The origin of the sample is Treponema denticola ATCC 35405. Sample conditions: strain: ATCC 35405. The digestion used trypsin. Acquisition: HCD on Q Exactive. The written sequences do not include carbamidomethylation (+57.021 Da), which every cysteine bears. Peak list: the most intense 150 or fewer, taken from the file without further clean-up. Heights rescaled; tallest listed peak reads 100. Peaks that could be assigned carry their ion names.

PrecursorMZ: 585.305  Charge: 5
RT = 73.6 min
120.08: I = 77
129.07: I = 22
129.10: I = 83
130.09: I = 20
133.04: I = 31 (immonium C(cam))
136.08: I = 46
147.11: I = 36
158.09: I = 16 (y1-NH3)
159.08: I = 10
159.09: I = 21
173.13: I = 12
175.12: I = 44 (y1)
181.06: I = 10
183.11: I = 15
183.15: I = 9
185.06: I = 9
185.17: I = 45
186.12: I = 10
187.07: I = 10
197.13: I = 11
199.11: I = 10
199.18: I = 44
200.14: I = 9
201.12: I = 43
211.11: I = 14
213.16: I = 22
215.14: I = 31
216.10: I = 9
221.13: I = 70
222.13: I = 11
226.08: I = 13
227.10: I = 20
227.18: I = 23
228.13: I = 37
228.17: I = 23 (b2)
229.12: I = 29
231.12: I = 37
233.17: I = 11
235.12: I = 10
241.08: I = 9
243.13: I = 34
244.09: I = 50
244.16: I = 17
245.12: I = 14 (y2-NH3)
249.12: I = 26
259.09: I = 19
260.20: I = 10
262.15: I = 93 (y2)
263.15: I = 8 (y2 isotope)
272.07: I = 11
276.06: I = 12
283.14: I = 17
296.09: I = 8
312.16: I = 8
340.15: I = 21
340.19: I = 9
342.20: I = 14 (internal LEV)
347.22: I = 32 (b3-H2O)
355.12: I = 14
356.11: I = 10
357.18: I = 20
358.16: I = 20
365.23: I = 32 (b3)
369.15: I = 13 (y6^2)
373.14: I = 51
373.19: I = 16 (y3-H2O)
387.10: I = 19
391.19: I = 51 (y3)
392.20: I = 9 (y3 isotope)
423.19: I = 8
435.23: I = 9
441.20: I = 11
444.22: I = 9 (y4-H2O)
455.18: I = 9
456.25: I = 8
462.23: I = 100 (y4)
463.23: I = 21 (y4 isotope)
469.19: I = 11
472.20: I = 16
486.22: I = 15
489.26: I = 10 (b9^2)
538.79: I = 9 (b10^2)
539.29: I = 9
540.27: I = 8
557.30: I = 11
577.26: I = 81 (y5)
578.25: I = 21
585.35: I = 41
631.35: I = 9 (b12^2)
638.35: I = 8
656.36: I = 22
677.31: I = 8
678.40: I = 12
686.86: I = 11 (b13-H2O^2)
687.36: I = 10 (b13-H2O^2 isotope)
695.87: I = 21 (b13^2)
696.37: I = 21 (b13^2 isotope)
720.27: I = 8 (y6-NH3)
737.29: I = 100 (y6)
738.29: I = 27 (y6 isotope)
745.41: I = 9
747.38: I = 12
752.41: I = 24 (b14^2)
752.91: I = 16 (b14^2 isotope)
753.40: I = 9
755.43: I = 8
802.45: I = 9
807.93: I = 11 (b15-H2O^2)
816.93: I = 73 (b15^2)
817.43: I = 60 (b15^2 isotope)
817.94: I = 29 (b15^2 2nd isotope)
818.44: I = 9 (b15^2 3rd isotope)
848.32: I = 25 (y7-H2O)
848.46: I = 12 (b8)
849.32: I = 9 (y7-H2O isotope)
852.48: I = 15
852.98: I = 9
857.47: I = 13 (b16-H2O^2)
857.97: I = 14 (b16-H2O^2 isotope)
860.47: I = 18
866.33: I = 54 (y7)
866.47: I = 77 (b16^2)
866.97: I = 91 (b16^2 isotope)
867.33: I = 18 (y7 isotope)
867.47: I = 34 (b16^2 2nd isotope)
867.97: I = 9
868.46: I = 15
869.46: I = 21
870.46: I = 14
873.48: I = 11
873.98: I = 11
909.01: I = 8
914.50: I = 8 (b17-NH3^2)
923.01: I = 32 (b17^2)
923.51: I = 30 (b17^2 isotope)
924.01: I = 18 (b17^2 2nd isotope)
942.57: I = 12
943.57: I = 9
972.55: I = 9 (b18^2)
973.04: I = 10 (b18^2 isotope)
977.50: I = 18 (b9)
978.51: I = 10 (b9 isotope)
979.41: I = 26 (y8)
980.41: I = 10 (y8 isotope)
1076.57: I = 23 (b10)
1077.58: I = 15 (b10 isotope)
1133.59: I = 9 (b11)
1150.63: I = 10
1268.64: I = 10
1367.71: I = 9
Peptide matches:
- VKHPGSELEVGKEIEVIVIECDAESR | 98%
Modified residues: only the fixed ones
Chemical formula: C125H208N34O44S
Calculated mass: 2921.4804 Da
Share of listed intensity explained: 48%
Cleavages seen: 20 of 25
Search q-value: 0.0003
Protein match: Cytidylate kinase (cmk, Q73KY7)
Measured neutral mass: 2921.489 Da
Order not fixed by the main ion series: V1-K2, P4-L8